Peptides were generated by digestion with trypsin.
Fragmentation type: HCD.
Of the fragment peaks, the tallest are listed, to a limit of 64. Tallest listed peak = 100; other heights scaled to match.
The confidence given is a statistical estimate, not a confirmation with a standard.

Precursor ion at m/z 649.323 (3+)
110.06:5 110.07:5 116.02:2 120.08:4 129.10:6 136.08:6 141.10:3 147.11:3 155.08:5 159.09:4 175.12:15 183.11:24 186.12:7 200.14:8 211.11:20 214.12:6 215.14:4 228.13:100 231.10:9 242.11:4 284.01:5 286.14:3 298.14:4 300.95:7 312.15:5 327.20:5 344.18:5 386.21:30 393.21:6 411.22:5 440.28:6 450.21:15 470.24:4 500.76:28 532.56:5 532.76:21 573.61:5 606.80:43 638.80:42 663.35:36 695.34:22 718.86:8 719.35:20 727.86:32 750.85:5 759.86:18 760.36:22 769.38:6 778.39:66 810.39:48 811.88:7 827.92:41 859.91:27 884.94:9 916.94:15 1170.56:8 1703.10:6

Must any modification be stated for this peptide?
Yes, it bears oxidation on M15.

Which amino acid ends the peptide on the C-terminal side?
Arginine, i.e. R.

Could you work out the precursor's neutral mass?
1944.947 Da, from (m/z − 1.00728) × 3.

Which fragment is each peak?
175.12 -> y1 +R; 450.21 -> y3 +QM[Oxidation]; 532.76 -> y8^2; 638.80 -> y10^2 +PD; 695.34 -> y11^2 +I; 759.86 -> y12^2 +E; 810.39 -> y13^2 +T; 859.91 -> y14^2 +V; 573.61 -> y14^3; 916.94 -> y15^2 +N; 228.13 -> b2 +IN; 327.20 -> b3 +V; 386.21 -> y3-CH4SO; 500.76 -> y8-CH4SO^2; 606.80 -> y10-CH4SO^2; 727.86 -> y12-CH4SO^2; 750.85 -> y12-H2O^2; 778.39 -> y13-CH4SO^2; 827.92 -> y14-CH4SO^2; 884.94 -> y15-CH4SO^2; 211.11 -> b2-NH3; 411.22 -> b4-NH3; 200.14 -> a2; 186.12 -> internal-NV-CO; 214.12 -> internal-NV; 215.14 -> internal-TL; 231.10 -> internal-TE; 344.18 -> internal-TEI; 760.36 -> y12^2 isotope

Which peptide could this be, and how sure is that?
INVTEIPDTLREDQM[Oxidation]R (0.99)